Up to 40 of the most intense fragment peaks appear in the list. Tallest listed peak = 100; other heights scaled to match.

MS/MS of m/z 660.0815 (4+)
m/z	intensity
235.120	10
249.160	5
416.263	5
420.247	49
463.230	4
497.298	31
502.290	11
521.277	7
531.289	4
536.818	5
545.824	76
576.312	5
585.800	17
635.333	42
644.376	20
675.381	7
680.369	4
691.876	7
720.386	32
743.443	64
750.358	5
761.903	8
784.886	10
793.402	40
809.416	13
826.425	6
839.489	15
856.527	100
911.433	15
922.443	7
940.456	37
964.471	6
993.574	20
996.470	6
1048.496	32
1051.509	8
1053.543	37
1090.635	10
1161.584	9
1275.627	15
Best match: YILQQFEEM(+15.99)GLVESDPEKPGRR (prob. 0.90)
Modifications: oxidation on M9 | Elemental formula: C115H181N31O38S | Theoretical neutral mass: 2636.2905 Da | Precursor error: +2.4 ppm | Matched intensity: 23% | Bond coverage: 7 of 21 | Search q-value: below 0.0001
Annotation: 839.489 [y7], 420.247 [y7(2+)], 521.277 [y9(2+)], 585.800 [y10(2+)], 635.333 [y11(2+)], 691.876 [y12(2+)], 720.386 [y13(2+)], 1051.509 [b8], 249.160 [a2]
Looks chimeric with: LDPHLVLDQLR [z=2] - 416.263 [y3], 463.230 [b4], 531.289 [y4], 576.312 [b5], 644.376 [y5], 675.381 [b6], 743.443 [y6], 856.527 [y7], 1090.635 [y9]

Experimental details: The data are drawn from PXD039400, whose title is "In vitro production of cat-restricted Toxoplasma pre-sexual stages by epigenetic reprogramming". Species in the dataset: Homo sapiens and Toxoplasma gondii RH. Conditions of this sample: strain: RH AP2XII-1 mAID / AP2XI-2 mAID; material: infected human foreskin fibroblast cells; genotype: AP2XII-1 and AP2XI-2 conditional double knockdown (auxin-inducible degron); treatment: indole-3-acetic acid (AP2 depletion); time: 48 h; medium: DMEM with 10% fetal bovine serum. The protease here was trypsin. The mass spectrometer was Q Exactive HF.